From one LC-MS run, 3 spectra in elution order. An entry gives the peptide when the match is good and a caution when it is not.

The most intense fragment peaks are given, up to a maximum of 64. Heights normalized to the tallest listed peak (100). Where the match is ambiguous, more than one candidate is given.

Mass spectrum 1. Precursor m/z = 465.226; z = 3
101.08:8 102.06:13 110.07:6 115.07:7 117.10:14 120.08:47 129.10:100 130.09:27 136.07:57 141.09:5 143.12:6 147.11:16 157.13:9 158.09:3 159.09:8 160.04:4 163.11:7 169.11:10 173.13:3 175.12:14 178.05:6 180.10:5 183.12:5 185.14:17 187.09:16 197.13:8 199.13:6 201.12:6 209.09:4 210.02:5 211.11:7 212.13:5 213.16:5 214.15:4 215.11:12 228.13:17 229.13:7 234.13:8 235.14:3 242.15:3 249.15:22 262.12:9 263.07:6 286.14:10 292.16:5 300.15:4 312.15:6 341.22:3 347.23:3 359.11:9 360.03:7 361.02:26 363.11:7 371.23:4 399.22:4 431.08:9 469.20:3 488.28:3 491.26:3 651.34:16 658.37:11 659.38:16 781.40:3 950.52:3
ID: GSSGGAKASESDALR selected as M+1
Estimated probability: 0.45
Competing matches: something unlisted, 0.55
Observed mass: 1392.656 Da (M+1 peak)
Peak annotations:
ion	m/z
y1	175.12
y1-17	158.09

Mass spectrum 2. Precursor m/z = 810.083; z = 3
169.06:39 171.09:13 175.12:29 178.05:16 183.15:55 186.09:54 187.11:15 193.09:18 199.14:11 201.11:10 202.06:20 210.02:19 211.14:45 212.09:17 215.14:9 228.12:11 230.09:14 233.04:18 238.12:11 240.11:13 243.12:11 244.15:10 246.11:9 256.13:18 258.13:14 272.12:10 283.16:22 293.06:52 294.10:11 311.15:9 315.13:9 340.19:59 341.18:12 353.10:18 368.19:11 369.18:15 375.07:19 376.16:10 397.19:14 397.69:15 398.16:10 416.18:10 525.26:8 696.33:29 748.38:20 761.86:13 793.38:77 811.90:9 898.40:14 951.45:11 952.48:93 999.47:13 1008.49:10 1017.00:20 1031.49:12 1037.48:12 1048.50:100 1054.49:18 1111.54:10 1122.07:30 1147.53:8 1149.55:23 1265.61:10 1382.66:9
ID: GQPLEPK(cam)VYTMGPPREELSSR
Estimated probability: 0.35
Competing matches: something unlisted, 0.65
Observed mass: 2427.227 Da
Peak annotations:
ion	m/z
y16(2+)	952.48
y19(2+)	1122.07
y1	175.12
y19(3+)	748.38
y17(2+)	1017.00
y13(2+)	761.86
y17-17(2+)	1008.49
b5	525.26

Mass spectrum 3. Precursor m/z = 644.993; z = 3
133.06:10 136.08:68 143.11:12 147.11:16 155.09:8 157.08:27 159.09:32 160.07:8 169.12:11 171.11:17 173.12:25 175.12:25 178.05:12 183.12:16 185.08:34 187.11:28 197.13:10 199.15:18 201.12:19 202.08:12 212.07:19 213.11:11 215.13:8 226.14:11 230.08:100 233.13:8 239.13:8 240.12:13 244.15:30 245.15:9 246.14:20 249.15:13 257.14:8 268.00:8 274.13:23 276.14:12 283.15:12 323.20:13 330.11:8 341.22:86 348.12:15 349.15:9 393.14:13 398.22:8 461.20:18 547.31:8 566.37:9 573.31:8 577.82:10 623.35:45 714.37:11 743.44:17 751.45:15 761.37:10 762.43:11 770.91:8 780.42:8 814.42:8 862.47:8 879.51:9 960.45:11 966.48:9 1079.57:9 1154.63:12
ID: ISFMNWFQQKPGQPPK
Estimated probability: 0.90
Modified residues: none
Theoretical neutral mass: 1931.9716 Da
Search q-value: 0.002
Observed mass: 1931.957 Da
Specificity: one end was not made by the enzyme
Peak annotations:
ion	m/z
y3	341.22
y6	623.35
imm. W	159.09
y3(2+)	171.11
y1	147.11
y7	751.45
y10	1154.63
y10(2+)	577.82
y8	879.51
y8-17	862.47

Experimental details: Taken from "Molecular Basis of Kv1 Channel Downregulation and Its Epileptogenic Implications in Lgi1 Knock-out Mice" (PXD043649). Sample species: Mus musculus. Brain homogenate, CHAPS-solubilised, anti-Kv1.2 immunoprecipitation; proteins stacked in gel, reduced, alkylated, trypsin/LysC digested; nanoLC (Ultimate 3000) on Q Exactive. The sample: extract: anti-Kv1.2 immunoprecipitate (CHAPS-solubilised). The proteins were cleaved with trypsin. For these measurements the instrument was Q Exactive.